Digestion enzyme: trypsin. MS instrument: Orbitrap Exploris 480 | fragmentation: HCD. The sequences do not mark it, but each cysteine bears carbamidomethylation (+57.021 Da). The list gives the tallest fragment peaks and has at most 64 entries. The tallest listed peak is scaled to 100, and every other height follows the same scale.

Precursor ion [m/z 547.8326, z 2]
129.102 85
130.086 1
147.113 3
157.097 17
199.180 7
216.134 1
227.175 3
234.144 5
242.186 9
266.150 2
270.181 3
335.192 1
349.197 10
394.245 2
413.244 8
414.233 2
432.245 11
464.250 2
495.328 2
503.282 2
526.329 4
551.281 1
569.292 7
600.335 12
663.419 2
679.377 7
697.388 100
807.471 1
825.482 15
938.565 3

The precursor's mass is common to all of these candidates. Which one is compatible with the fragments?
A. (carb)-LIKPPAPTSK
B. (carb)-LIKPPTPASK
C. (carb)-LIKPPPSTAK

A fits best. b and y ions that find a matching peak: 15 for A, 12 for B and 11 for C.

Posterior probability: 0.90
Peak assignments: 147.113 y1, 234.144 y2, 335.192 y3, 432.245 y4, 503.282 y5, 600.335 y6, 697.388 y7, 349.197 y7++, 825.482 y8, 413.244 y8++, 938.565 y9, 157.097 b1, 270.181 b2, 495.328 b4, 663.419 b6, 130.086 y1-NH3, 216.134 y2-H2O, 414.233 y4-H2O, 679.377 y7-H2O, 807.471 y8-H2O, 129.102 a1, 242.186 a2, 266.150 internal-PPA, 394.245 internal-KPPA, 464.250 internal-PPAPT, 551.281 internal-PPAPTS